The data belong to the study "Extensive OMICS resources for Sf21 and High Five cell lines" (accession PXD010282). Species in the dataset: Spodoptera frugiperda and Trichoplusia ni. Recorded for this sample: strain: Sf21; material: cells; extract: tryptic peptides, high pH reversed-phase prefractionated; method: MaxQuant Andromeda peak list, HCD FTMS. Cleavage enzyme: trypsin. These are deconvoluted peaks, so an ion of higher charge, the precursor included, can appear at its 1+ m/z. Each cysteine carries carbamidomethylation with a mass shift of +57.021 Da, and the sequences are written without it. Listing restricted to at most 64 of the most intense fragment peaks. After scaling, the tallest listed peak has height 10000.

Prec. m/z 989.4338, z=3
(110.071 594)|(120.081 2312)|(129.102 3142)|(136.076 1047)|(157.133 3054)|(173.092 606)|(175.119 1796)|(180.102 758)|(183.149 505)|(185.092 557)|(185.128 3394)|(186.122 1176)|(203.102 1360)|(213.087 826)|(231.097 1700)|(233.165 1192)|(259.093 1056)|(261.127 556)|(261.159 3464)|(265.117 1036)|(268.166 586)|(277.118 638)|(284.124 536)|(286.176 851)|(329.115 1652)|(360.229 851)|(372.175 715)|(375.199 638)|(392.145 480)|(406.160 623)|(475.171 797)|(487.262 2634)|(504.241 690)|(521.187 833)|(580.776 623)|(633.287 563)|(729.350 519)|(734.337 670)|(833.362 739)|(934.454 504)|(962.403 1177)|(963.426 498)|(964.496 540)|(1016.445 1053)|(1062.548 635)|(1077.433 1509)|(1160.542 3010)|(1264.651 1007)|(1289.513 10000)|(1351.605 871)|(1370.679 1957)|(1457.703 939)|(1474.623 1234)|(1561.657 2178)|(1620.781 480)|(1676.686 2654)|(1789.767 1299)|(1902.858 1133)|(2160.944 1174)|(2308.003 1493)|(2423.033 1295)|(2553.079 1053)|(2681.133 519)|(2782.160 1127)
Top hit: IATEEDFEELIDSGKPDDEAEEEAER (very high, 99%)
Modifications: none
Elemental formula: C123H188N30O55
Theoretical neutral mass: 2965.2836 Da
Mass error: -1.4 ppm
Cleavages seen: 19 of 25
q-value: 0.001
Residues the ladder does not order: I1-A2, G14-K15, P16-D17, A20-E21, A24-E25
Peaks accounted for:
(110.071 594) (?)|(120.081 2312) (imm. F)|(129.102 3142) (?)|(136.076 1047) (?)|(157.133 3054) (a2)|(173.092 606) (int AT)|(175.119 1796) (y1)|(180.102 758) (?)|(183.149 505) (?)|(185.092 557) (int PD-CO)|(185.128 3394) (b2)|(186.122 1176) (int GK)|(203.102 1360) (int TE-CO)|(213.087 826) (int PD)|(231.097 1700) (int TE)|(233.165 1192) (?)|(259.093 1056) (int EE)|(261.127 556) (?)|(261.159 3464) (?)|(265.117 1036) (?)|(268.166 586) (b3-H2O)|(277.118 638) (int FE)|(284.124 536) (?)|(286.176 851) (b3)|(329.115 1652) (?)|(360.229 851) (?)|(372.175 715) (int EEL)|(375.199 638) (y3)|(392.145 480) (int EDF)|(406.160 623) (int FEE)|(475.171 797) (?)|(487.262 2634) (?)|(504.241 690) (y4)|(521.187 833) (int EEDF)|(580.776 623) (?)|(633.287 563) (y5)|(729.350 519) (?)|(734.337 670) (?)|(833.362 739) (y7)|(934.454 504) (?)|(962.403 1177) (y8)|(963.426 498) (?)|(964.496 540) (?)|(1016.445 1053) (y18^2)|(1062.548 635) (?)|(1077.433 1509) (y9)|(1160.542 3010) (?)|(1264.651 1007) (?)|(1289.513 10000) (y11)|(1351.605 871) (?)|(1370.679 1957) (?)|(1457.703 939) (?)|(1474.623 1234) (y13)|(1561.657 2178) (y14)|(1620.781 480) (?)|(1676.686 2654) (y15)|(1789.767 1299) (y16)|(1902.858 1133) (y17)|(2160.944 1174) (y19)|(2308.003 1493) (y20)|(2423.033 1295) (y21)|(2553.079 1053) (?)|(2681.133 519) (y23)|(2782.160 1127) (y24)